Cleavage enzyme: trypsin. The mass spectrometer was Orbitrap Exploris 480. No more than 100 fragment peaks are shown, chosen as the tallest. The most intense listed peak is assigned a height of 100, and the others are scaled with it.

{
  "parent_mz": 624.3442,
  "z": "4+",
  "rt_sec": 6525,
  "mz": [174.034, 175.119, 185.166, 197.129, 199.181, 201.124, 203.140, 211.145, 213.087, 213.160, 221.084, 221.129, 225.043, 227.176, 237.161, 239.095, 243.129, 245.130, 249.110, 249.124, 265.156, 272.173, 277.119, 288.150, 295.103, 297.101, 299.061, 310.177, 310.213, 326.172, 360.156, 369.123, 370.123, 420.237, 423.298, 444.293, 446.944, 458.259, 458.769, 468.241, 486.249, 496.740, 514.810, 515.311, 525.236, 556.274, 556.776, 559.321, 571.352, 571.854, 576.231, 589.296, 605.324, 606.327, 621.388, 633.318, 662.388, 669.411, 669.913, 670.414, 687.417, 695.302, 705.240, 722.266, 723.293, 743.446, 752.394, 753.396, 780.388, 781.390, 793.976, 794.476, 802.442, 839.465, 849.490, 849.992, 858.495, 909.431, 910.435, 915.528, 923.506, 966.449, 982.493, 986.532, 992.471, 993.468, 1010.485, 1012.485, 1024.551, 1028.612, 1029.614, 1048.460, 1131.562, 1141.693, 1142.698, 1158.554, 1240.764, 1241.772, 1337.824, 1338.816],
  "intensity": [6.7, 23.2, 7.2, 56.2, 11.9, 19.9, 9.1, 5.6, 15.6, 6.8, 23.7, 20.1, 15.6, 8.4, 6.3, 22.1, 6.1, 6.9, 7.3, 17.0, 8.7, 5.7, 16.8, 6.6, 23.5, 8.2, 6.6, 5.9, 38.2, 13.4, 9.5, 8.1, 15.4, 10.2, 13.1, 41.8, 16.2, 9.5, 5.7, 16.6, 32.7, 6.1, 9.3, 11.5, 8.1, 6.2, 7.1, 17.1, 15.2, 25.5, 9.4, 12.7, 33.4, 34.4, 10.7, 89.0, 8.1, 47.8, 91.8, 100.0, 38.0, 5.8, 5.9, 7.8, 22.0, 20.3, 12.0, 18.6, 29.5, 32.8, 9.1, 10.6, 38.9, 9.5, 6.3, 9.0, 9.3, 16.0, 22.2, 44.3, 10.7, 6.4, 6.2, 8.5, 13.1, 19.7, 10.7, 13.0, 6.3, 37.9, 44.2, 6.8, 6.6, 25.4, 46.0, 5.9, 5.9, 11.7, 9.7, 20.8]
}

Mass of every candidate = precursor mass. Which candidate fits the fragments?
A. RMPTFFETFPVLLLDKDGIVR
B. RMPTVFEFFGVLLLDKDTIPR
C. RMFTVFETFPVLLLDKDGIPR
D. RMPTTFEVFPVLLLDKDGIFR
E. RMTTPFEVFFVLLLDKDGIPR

Answer: A (RMPTFFETFPVLLLDKDGIVR). A count of matched b and y ions gives 19 for A, 4 for B, 4 for C, 3 for D and 3 for E.

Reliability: 99%
Matched peaks:
- y1, 175.119
- y4, 444.293
- y5, 559.321
- y6, 687.417
- y7, 802.442
- y8, 915.528
- y9, 1028.612
- y9^2+, 514.810
- y10, 1141.693
- y10^2+, 571.352
- y11, 1240.764
- y12, 1337.824
- y12^2+, 669.411
- b2, 288.150
- b4, 486.249
- b5, 633.318
- b6, 780.388
- b7, 909.431
- b8, 1010.485
- b4-H2O, 468.241
- b8-H2O, 992.471
- b8-H2O^2+, 496.740
- a5, 605.324
- a6, 752.394
- internal PVL, 310.213
- internal PVLL, 423.298
- internal TFFE, 525.236
- y9^2+ isotope, 515.311
- y9 isotope, 1029.614